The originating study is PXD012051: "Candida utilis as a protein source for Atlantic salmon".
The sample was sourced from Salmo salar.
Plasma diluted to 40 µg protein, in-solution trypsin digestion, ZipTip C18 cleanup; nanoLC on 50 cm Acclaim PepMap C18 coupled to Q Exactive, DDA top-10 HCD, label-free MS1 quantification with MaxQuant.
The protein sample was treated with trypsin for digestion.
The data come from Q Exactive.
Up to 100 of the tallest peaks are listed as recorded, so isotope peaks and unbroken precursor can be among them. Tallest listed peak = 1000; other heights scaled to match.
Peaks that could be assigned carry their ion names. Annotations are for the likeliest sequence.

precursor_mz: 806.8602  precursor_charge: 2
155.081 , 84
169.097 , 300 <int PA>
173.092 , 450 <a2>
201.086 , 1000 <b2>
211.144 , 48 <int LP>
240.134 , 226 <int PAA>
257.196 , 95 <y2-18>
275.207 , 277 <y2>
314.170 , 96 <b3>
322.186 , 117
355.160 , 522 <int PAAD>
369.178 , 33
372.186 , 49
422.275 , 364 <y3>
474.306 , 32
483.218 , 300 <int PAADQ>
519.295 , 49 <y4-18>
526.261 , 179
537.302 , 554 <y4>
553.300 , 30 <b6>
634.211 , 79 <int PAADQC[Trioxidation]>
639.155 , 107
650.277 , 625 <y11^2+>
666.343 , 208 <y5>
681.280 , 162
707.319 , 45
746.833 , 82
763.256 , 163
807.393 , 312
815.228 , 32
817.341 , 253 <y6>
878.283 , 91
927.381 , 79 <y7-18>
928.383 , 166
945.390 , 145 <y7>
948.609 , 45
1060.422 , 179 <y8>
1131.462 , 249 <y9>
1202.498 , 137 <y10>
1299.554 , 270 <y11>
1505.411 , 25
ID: AELPAADQC[Trioxidation]EDFKK (prob. 0.90)
Modified residues: trioxidation on C9 | Molecular formula: C67H105N17O27S | Precursor mass error: -1.7 ppm | Intensity explained: 79% | Bond coverage: 11 of 13 | Precursor neutral mass: 1611.706 Da